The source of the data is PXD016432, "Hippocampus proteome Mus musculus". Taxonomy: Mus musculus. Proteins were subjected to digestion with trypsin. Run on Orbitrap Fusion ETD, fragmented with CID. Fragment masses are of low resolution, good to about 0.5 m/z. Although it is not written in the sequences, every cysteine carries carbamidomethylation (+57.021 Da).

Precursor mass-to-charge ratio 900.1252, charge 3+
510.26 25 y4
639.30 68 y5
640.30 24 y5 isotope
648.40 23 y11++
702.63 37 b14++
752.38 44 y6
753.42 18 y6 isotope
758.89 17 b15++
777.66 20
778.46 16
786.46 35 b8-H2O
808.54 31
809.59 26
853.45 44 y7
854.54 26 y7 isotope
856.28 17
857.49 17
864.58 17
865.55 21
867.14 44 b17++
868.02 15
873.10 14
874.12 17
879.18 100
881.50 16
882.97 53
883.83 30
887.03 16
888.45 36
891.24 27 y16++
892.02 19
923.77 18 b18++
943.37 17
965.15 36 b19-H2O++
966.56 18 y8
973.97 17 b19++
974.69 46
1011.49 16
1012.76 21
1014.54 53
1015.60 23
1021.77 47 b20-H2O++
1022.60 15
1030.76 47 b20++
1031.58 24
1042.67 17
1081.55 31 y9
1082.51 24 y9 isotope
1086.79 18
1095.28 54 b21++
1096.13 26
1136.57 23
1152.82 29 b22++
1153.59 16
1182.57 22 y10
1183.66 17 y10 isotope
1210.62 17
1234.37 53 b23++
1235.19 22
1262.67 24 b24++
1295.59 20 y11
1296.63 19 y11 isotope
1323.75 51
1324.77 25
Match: VFLKGGSDNDASLVITDLTLEDYGR [0.99]
Theoretical neutral mass: 2697.3497 Da | Mass error: +1.5 ppm | Intensity explained: 50% | Bonds covered: 12 of 24 | From protein: Hyaluronan and proteoglycan link protein 1 (Hapln1, Q9QUP5)